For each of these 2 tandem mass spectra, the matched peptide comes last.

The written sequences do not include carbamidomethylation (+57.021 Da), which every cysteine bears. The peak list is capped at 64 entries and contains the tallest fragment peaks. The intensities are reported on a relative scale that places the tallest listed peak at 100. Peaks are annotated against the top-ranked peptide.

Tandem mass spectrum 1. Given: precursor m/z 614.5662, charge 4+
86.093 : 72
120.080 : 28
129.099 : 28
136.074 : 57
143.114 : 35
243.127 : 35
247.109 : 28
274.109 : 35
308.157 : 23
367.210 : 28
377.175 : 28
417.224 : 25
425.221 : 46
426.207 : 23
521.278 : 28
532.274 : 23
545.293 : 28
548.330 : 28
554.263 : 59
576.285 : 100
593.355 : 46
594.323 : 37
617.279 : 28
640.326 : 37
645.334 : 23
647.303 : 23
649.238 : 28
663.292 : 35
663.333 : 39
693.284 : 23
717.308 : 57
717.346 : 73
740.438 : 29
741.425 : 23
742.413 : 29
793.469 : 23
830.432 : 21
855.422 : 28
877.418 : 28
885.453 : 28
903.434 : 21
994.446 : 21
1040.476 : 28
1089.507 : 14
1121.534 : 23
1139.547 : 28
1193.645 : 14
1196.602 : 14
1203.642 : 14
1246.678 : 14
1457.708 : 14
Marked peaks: 377.18 y3; 576.29 y6; 663.29 y7; 877.42 y9; 1040.48 y10; 1139.55 y11; 885.45 b9; 1203.64 b12; 1121.53 y11-H2O; 143.11 a2; 274.11 int. ASD; 120.08 imm(F); 136.07 imm(Y)
Leading candidate: VASTENGIIFGNIVYDVSGAASDR
Estimated probability: 90%
Calculated monoisotopic mass: 2454.2027 Da | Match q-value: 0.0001 | Neutral mass: 2454.236 Da

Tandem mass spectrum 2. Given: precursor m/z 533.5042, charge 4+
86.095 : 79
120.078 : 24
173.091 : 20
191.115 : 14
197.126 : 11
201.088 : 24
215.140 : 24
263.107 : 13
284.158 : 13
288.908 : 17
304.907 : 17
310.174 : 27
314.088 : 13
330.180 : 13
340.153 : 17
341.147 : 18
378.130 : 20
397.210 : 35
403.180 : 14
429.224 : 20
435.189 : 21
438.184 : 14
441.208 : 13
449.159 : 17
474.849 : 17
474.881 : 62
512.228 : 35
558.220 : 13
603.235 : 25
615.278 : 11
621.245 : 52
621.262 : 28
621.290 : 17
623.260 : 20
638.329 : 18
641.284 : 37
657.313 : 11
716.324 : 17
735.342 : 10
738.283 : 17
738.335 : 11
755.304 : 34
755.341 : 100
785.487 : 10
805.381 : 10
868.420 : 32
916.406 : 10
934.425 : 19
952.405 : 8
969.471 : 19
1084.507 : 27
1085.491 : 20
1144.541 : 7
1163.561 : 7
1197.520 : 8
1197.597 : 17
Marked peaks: 310.17 y2; 397.21 y3; 512.23 y4; 641.28 y5; 755.30 y6; 868.42 y7; 969.47 y8; 1084.51 y9; 1197.60 y10; 173.09 b2; 435.19 b4; 621.25 b6; 805.38 b8; 934.43 b9; 623.26 y5-H2O; 738.28 y6-NH3; 952.41 y8-NH3; 603.24 b6-H2O; 716.32 b7-H2O; 916.41 b9-H2O; 1144.54 b11-H2O; 197.13 int. TL-H2O; 201.09 int. AE; 215.14 int. TL; 263.11 int. FD; 378.13 int. FDD; 86.10 imm(L/I)
Leading candidate: TAFDDAIAELDTLNEDSYK
Estimated probability: 99%
Calculated monoisotopic mass: 2129.9641 Da | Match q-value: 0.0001 | Neutral mass: 2129.988 Da

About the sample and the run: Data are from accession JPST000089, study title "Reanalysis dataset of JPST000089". The biological source of the sample is Homo sapiens. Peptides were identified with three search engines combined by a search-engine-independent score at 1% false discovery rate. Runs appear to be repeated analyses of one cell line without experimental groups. Recorded for this sample: strain: TIG-120; material: dermal fibroblast cells. The digesting enzyme was trypsin. Spectrometer: TripleTOF 5600.